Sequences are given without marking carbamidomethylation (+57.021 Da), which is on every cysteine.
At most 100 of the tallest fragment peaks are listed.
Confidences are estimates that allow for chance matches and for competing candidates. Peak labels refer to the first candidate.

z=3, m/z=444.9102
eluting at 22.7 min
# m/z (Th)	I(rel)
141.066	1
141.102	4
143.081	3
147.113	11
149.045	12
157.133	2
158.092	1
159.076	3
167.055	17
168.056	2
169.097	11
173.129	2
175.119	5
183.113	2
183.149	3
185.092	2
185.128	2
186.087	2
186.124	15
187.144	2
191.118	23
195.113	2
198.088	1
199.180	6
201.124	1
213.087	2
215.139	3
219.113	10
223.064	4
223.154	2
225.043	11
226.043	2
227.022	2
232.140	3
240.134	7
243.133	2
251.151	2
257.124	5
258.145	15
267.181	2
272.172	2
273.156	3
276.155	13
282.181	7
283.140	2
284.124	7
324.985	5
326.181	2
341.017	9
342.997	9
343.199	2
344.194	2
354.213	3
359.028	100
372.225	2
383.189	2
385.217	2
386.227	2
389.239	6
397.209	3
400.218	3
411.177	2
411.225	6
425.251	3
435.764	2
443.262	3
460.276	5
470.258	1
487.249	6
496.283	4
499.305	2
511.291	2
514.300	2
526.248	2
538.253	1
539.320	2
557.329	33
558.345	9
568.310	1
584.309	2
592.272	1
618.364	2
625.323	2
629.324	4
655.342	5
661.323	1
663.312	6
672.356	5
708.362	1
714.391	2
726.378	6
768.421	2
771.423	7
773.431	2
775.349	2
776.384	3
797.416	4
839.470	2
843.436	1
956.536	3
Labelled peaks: 147.113 is y1 +K, 276.155 is y2 +E, 389.239 is y3 +L, 460.276 is y4 +A, 557.329 is y5 +P, 672.356 is y6 +D, 771.423 is y7 +V, 956.536 is y9 +GK, 219.113 is b2 +FA, 258.145 is y2-18, 539.320 is y5-18, 470.258 is y9-17^2, 191.118 is a2, 273.156 is int(SGK), 282.181 is int(PAL), 284.124 is int(DPA), 343.199 is int(KVD), 344.194 is int(ASGK), 372.225 is int(SGKV), 383.189 is int(VDPA), 397.209 is int(DPAL), 400.218 is int(GKVD), 411.225 is int(PALE)
Peptide candidates:
1. FAASGKVDPALEK (very high, 99%)
Theoretical neutral mass: 1331.7085 Da | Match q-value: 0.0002 | From protein: 40S ribosomal protein S8 (MMYC01_200759, A0A175WGV3) | Residues: 139-151 | Protein's organism: Madurella mycetomatis | Measured neutral mass: 1331.709 Da | Order not fixed by the main ion series: F1-A2, A3-S4, G5-K6

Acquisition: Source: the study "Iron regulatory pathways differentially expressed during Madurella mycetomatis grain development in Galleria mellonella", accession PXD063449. The sample was sourced from Madurella mycetomatis. Conditions of this sample: strain: MM55; material: mycelia; treatment: iron limitation; time: 7 days; medium: iron-deplete yeast nitrogen base with glucose and glutamine, pH 6.5; extract: SDS lysate, FASP tryptic digest. Proteolytic enzyme: trypsin. MS2 spectra: HCD, acquired on Q Exactive.